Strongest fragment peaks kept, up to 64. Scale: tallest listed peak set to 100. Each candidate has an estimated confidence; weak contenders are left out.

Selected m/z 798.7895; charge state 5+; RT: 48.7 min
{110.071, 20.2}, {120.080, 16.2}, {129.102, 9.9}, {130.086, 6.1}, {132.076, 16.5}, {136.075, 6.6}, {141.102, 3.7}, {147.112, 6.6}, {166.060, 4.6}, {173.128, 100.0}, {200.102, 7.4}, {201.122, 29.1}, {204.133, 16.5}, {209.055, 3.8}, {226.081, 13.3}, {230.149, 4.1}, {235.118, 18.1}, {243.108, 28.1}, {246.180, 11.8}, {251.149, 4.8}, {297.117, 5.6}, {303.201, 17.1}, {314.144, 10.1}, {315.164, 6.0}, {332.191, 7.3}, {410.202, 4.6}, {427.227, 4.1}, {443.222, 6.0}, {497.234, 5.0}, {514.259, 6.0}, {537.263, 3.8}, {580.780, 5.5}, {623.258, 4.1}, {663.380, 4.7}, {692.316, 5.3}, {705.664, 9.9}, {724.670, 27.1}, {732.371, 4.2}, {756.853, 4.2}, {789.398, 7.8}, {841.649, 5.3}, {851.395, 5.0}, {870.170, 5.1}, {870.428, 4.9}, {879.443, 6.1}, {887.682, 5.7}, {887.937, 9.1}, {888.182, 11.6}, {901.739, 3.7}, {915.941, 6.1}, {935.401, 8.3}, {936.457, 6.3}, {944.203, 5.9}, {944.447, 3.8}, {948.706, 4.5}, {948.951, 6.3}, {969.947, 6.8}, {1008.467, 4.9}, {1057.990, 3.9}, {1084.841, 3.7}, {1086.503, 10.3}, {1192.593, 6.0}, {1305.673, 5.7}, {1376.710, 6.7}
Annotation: 147.112 y1 | 246.180 y2 | 732.371 y6 | 879.443 y7 | 537.263 y8++ | 580.780 y9++ | 692.316 y16+++ | 1086.503 y17++ | 724.670 y17+++ | 201.122 b2 | 315.164 b3 | 443.222 b4 | 514.259 b5 | 129.102 y1-H2O | 130.086 y1-NH3 | 497.234 b5-NH3 | 173.128 a2 | 200.102 QA internal | 235.118 PH internal | 243.108 NQ internal | 251.149 LH internal | 314.144 NQA internal | 427.227 LNQA internal | 623.258 PHLC(cam)D internal | 110.071 H immonium | 120.080 F immonium
Putative IDs: {"SLNQALLDLHALGSAQADPHLC(cam)DFLESH(cam)FLDEEVK": "30%"}

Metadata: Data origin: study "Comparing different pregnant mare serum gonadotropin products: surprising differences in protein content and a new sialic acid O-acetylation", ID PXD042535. The sample was sourced from Equus caballus. The sample: material: pregnant mare serum gonadotropin product; product: company B. Proteolysis: trypsin. These spectra were measured on Q Exactive.